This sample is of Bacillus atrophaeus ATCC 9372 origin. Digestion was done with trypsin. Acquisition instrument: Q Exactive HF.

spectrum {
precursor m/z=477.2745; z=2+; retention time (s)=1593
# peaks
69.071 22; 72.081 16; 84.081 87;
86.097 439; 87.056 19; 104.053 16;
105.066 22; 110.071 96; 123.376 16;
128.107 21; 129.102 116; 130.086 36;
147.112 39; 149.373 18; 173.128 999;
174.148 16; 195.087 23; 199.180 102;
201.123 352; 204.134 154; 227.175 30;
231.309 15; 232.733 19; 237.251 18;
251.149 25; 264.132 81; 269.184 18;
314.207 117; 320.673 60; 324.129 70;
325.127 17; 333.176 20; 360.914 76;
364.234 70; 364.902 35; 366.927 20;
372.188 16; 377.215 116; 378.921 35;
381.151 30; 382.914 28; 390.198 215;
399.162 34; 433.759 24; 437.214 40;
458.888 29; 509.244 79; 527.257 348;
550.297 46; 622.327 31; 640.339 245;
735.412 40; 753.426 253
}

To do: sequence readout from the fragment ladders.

The precursor, m/z 477.2745 with charge state 2+, has neutral mass 952.534 Da.

y ions: C-terminus first, starting mass water plus a proton (19.018):
y1 147.112: +128.094 = K
y2 204.134: +57.022 = G
y3 333.176: +129.042 = E
y4 390.198: +57.022 = G
y5 527.257: +137.059 = H
y6 640.339: +113.082 = L/I
y7 753.426: +113.087 = L/I
Subtract the last y ion from the whole peptide (MH+): 200.12 = possibly L/I + S, or T + V (order not shown)

With a proton (1.007) as the starting point, the b ladder from the N-terminus reads:
b2 201.123: +200.116 = possibly L/I + S, or T + V (order not shown)
b3 314.207: +113.084 = L/I

These singly charged ions give only part of the sequence: <200.116>LLHGEGK. Mass does not tell L from I, so L stands for either.

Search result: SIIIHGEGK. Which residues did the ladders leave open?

200.116 Da is SI, whose residues add up to 200.116.
Total: 952.534 Da calculated, 952.534 Da from the precursor.

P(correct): 99%
Labelled peaks:
84.081	Imm-K-NH3
86.097	Imm-L/I
110.071	Imm-H
129.102	y1-H2O
130.086	y1-NH3
147.112	y1
173.128	a2
195.087	internal HG
199.180	internal II-CO
201.123	b2
204.134	y2
227.175	internal II
251.149	internal IH
264.132	y5 2+
314.207	b3
320.673	y6 2+
324.129	internal HGE
333.176	y3
364.234	internal IIH
372.188	y4-H2O
377.215	y7 2+
381.151	internal HGEG
390.198	y4
433.759	y8 2+
437.214	internal IHGE
509.244	y5-H2O
527.257	y5
622.327	y6-H2O
640.339	y6
735.412	y7-H2O
753.426	y7